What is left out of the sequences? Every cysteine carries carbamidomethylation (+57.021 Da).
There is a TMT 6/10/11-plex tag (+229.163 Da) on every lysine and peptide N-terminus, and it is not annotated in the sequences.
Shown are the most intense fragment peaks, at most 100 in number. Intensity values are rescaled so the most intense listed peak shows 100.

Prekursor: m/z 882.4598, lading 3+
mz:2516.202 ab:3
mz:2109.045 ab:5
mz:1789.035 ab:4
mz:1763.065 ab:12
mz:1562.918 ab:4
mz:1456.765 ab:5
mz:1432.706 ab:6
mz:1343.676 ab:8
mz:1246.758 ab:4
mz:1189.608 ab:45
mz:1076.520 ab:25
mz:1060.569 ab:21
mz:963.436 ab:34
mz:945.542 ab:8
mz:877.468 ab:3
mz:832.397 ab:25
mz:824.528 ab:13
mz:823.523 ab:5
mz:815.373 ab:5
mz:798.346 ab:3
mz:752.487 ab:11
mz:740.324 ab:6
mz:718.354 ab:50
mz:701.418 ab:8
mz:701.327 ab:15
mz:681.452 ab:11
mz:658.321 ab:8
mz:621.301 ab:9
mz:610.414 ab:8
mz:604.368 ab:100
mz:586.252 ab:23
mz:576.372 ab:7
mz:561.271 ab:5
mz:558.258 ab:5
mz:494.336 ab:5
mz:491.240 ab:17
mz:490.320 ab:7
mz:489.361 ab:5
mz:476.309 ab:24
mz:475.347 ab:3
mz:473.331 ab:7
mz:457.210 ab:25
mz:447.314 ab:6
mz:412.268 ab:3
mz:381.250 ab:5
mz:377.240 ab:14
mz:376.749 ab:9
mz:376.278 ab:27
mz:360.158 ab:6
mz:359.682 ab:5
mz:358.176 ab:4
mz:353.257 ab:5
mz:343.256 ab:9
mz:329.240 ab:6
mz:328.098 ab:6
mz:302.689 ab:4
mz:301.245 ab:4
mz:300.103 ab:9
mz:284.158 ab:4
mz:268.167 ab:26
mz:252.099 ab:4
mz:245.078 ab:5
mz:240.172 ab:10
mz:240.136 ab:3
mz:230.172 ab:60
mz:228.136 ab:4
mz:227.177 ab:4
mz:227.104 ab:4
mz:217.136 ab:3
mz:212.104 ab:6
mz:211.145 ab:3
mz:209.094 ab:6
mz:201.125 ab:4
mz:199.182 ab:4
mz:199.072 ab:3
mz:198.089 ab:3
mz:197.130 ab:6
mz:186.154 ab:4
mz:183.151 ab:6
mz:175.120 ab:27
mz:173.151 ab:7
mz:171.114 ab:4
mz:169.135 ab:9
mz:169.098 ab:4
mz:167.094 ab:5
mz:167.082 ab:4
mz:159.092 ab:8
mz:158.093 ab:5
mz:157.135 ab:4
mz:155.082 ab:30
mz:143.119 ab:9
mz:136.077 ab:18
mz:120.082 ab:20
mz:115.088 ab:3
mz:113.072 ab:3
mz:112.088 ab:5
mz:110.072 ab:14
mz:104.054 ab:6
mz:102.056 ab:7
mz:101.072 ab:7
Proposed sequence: FVQPPFDEPGLLLMNPPYGER
Confidence: high
Mods: only the fixed ones; Chemical formula: C121[13C]4H186N27[15N]O33S; Share of listed intensity explained: 67%; Bond coverage: 15 of 20; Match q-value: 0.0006; Protein's organism: Cupriavidus necator; Precursor neutral mass: 2644.358 Da; Order taken from the database: P5-F6, P9-G10, P17-E20
Identified fragments:
101.072	immonium Q
102.056	immonium E
104.054	immonium M
112.088	immonium R-17
120.082	immonium F
136.077	immonium Y
143.119	internal GL-28
155.082	internal PG
158.093	y1-17
171.114	internal GL
175.120	y1
199.182	internal LL-28
209.094	internal EP-18
212.104	internal NP
227.104	internal EP
227.177	internal LL
228.136	internal VQ
230.172	tag ion
245.078	internal DE
268.167	internal PGL
358.176	internal PPY
359.682	y6^2
360.158	internal PFD
377.240	b1
381.250	internal PGLL
457.210	internal PPFD
476.309	b2
494.336	internal PGLLL
576.372	a3
586.252	internal PPFDE
604.368	b3
621.301	y5
701.327	y6-17
701.418	b4
718.354	y6
815.373	y7-17
832.397	y7
945.542	b6
963.436	y8
1060.569	b7
1076.520	y9
1189.608	b8
1343.676	b10
1456.765	b11

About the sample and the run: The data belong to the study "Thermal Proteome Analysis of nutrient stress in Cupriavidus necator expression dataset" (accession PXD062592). The sample derives from Cupriavidus necator H16. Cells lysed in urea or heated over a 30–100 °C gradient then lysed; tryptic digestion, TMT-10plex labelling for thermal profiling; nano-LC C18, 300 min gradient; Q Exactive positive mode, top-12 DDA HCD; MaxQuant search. Conditions of this sample: strain: H16; material: cells. Proteins were proteolysed with trypsin. Tandem mass spectra were obtained on Q Exactive. These are deconvoluted peaks, so an ion of higher charge, the precursor included, can appear at its 1+ m/z.